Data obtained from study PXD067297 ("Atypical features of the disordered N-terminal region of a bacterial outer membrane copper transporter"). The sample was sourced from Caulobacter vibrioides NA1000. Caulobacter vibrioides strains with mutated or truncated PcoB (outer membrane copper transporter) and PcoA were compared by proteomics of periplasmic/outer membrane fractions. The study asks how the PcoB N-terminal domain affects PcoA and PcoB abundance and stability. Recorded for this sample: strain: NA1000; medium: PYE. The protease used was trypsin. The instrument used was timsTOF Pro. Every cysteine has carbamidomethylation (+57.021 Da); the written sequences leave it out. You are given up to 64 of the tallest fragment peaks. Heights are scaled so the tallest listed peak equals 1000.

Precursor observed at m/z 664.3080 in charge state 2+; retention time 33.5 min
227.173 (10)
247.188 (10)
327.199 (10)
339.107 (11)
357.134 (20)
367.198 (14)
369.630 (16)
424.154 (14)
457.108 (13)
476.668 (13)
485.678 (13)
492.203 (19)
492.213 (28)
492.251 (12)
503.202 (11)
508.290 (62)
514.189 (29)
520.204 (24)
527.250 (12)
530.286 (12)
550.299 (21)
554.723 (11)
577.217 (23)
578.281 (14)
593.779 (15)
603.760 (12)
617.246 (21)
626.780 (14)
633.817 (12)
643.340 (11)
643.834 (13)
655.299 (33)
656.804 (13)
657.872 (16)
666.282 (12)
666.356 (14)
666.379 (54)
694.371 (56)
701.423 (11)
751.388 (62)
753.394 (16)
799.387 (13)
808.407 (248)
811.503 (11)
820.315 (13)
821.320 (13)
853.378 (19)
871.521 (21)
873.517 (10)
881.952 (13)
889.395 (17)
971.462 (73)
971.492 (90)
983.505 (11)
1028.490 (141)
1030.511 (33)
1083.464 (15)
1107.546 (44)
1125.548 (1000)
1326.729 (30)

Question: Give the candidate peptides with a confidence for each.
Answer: SDPGYGGWAYVR (confidence 0.99)

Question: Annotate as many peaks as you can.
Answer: 508.290 y(4); 694.371 y(5) +W; 751.388 y(6) +G; 808.407 y(7) +G; 971.462 y(8) +Y; 1028.490 y(9) +G; 1125.548 y(10) +P; 357.134 b(4); 520.204 b(5) +Y; 577.217 b(6) +G; 820.315 b(8) +GW; 655.299 p-H2O++; 821.320 b(8) M+1